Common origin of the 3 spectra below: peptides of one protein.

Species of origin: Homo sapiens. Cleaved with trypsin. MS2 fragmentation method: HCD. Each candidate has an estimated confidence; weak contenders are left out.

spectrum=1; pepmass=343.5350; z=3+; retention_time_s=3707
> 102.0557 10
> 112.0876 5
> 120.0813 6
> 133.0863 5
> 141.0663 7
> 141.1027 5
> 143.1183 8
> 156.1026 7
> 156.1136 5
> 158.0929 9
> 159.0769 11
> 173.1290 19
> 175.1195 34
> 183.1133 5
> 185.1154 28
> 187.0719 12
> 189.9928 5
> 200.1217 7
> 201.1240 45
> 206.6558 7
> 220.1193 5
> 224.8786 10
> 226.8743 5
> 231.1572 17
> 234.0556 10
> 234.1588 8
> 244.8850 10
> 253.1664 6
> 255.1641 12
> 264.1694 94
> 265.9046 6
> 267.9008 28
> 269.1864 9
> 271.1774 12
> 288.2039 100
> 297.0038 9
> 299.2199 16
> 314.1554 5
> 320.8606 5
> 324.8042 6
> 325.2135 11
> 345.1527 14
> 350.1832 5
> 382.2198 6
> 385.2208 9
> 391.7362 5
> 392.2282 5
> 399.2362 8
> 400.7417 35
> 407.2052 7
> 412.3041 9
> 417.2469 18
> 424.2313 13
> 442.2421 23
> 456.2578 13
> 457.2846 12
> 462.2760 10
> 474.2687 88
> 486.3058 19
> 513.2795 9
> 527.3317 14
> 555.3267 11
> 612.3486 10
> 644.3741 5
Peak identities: immonium E at 102.06; immonium R-NH3 at 112.09; y(1)-NH3 at 158.09; int GE-CO at 159.08; y(1) at 175.12; int GE at 187.07; y(3)-H2O²⁺ at 200.12; a(2) at 201.12; y(2)-NH3 at 271.18; y(2) at 288.20; b(3) at 385.22; y(7)-H2O²⁺ at 391.74; y(7)-NH3²⁺ at 392.23; y(3)-H2O at 399.24; y(7)²⁺ at 400.74; y(3) at 417.25; b(4)-H2O at 424.23; b(4) at 442.24; y(4)-H2O at 456.26; y(8)²⁺ at 457.28; y(4) at 474.27; a(5) at 527.33; b(5) at 555.33; b(6) at 612.35; y(6) at 644.37
Best candidate: DLRGLGELR
Conf.: secure, 99%

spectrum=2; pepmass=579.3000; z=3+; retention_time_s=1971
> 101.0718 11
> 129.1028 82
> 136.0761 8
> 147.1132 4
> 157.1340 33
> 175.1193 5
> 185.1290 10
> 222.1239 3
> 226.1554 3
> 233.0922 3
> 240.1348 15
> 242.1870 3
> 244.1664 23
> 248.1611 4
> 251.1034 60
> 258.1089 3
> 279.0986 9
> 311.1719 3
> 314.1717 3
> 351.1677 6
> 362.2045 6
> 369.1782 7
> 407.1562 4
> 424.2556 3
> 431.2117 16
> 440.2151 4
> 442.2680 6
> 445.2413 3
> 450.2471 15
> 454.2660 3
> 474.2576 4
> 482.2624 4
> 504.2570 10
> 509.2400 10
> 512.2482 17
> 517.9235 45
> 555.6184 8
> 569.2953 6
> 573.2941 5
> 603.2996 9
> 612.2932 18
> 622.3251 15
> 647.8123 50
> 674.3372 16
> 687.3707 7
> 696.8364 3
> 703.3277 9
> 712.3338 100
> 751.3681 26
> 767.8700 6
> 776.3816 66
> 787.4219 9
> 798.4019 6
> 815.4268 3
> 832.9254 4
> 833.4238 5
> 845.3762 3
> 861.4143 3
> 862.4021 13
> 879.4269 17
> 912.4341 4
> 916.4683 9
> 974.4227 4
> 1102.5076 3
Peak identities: immonium Q at 101.07; a(2) at 157.13; y(1) at 175.12; b(2) at 185.13; b(4)-H2O at 424.26; b(4) at 442.27; y(3) at 450.25; y(8)²⁺ at 504.26; y(13)³⁺ at 517.92; y(14)³⁺ at 555.62; precursor-H2O³⁺ at 573.29; y(10)²⁺ at 612.29; y(11)²⁺ at 647.81; y(12)-H2O²⁺ at 703.33; y(12)²⁺ at 712.33; y(13)-NH3²⁺ at 767.87; y(13)²⁺ at 776.38; b(8)-H2O at 798.40; y(14)²⁺ at 832.93; y(14)²⁺ M+1 at 833.42
Best candidate: ALKEASESARQDFQR
Conf.: secure, 99%

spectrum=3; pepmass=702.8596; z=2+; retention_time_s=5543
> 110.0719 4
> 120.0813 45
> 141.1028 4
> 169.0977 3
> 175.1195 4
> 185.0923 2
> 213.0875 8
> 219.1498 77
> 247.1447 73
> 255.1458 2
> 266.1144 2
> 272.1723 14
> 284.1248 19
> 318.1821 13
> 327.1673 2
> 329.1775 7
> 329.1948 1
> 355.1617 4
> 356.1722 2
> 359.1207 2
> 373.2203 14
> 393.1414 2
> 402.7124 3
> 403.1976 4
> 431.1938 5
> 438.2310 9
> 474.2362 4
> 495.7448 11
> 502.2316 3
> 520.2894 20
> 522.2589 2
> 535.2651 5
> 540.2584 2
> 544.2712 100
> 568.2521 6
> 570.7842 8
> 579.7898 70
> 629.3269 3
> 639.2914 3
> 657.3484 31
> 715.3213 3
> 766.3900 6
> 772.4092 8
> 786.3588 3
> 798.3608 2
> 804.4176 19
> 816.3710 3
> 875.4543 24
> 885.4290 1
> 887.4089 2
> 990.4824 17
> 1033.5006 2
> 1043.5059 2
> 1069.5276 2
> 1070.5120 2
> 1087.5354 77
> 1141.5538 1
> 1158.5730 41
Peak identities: immonium H at 110.07; immonium F at 120.08; int AP-CO at 141.10; int AP at 169.10; y(1) at 175.12; int PD-CO at 185.09; int PD at 213.09; a(2) at 219.15; b(2) at 247.14; y(2)-NH3 at 255.15; y(2) at 272.17; int APD at 284.12; b(3) at 318.18; int APDA at 355.16; int AFH at 356.17; y(3) at 373.22; y(6)²⁺ at 402.71; int PDAF at 431.19; y(7)²⁺ at 438.23; y(8)²⁺ at 495.74; y(4) at 520.29; y(9)-H2O²⁺ at 535.27; y(9)²⁺ at 544.27; int PDAFH at 568.25; y(10)-H2O²⁺ at 570.78; y(10)²⁺ at 579.79; y(11)²⁺ at 629.33; y(5) at 657.35; int PDAFHF at 715.32; y(6) at 804.42; y(7) at 875.45; b(8) at 885.43; y(8) at 990.48; y(9)-H2O at 1069.53; y(9)-NH3 at 1070.51; y(9) at 1087.54; y(10)-NH3 at 1141.55; y(10) at 1158.57
Best candidate: FVAPDAFHFTPR
Conf.: secure, 99%

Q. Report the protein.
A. High affinity nerve growth factor receptor (NTRK1, P04629).

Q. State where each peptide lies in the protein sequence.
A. DLRGLGELR (86-94), FVAPDAFHFTPR (105-116), ALKEASESARQDFQR (545-559).

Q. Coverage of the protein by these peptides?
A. Of 796 residues, they cover 36 (5%).